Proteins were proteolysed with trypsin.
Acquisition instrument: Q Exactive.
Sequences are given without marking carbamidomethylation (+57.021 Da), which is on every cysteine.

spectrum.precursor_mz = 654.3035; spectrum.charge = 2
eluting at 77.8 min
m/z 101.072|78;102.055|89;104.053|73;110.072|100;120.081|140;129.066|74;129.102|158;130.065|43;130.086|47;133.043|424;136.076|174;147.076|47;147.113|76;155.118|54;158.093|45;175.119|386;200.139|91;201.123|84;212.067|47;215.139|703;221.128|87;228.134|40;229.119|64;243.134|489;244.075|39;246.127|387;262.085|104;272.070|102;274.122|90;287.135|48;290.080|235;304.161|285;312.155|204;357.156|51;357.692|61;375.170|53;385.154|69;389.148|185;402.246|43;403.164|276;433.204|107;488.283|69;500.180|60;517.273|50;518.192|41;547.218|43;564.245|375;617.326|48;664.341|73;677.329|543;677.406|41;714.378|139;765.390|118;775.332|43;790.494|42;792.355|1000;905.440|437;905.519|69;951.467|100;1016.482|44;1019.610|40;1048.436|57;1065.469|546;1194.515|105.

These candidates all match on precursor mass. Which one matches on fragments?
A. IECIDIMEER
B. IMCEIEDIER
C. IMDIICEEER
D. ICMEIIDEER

Best fit: A

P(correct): 0.99
Fragment annotation: [(175.119, "y1 +R"), (304.161, "y2 +E"), (433.204, "y3 +E"), (564.245, "y4 +M"), (677.329, "y5 +I"), (792.355, "y6 +D"), (905.440, "y7 +I"), (1065.469, "y8 +C"), (1194.515, "y9 +E"), (243.134, "b2 +IE"), (403.164, "b3 +C"), (158.093, "y1-NH3"), (287.135, "y2-NH3"), (547.218, "y4-NH3"), (775.332, "y6-NH3"), (1048.436, "y8-NH3"), (385.154, "b3-H2O"), (215.139, "a2"), (375.170, "a3"), (201.123, "internal ID-CO"), (229.119, "internal ID"), (246.127, "internal CI-CO"), (262.085, "internal EC-CO"), (272.070, "internal EC-H2O"), (274.122, "internal CI"), (290.080, "internal EC"), (389.148, "internal CID"), (518.192, "internal ECID"), (102.055, "imm(E)"), (104.053, "imm(M)"), (133.043, "imm(C(cam))")]